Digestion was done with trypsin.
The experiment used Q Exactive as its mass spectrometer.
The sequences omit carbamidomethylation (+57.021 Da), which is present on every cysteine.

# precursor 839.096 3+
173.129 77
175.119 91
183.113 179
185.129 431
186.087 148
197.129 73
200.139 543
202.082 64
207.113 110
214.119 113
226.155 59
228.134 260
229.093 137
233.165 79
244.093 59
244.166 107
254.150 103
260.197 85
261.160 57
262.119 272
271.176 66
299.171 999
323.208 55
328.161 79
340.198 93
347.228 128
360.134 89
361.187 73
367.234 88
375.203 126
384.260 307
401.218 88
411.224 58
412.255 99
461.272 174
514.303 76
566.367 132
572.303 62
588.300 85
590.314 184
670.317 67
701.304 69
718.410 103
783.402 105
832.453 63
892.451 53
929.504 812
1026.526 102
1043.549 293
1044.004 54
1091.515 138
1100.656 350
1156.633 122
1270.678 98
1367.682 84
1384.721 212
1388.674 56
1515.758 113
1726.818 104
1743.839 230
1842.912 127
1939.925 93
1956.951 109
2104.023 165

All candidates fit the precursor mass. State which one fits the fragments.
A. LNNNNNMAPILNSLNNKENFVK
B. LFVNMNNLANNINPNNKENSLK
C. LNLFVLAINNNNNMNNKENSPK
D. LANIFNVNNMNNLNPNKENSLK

Choice D (LANIFNVNNMNNLNPNKENSLK). b and y ions matched: 3 for A, 10 for B, 2 for C and 19 for D.

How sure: 99%
What each peak is:
299.17	b3
929.50	y8
200.14	NI-CO internal
185.13	b2
384.26	a4
1043.55	y9
262.12	FN internal
228.13	NI internal
1743.84	y15
1384.72	y12
590.31	y5
461.27	y4
2104.02	y18
186.09	AN internal
229.09	NN internal
347.23	y3
1842.91	y16
375.20	NIF internal
1156.63	y10
214.12	NV internal
1515.76	y13
1956.95	y17
1726.82	y15-NH3
718.41	y6
1026.53	y9-NH3
412.26	b4
1270.68	y11
340.20	PNK internal
1939.93	y17-NH3
360.13	NNM internal
260.20	y2
1367.68	y12-NH3
233.17	IF-CO internal
328.16	NVN internal
361.19	FNV internal
670.32	PNKENS internal
271.18	a3
202.08	NS internal
832.45	y7
572.30	y5-H2O
244.09	EN internal
261.16	IF internal
1044.00	y18-NH3++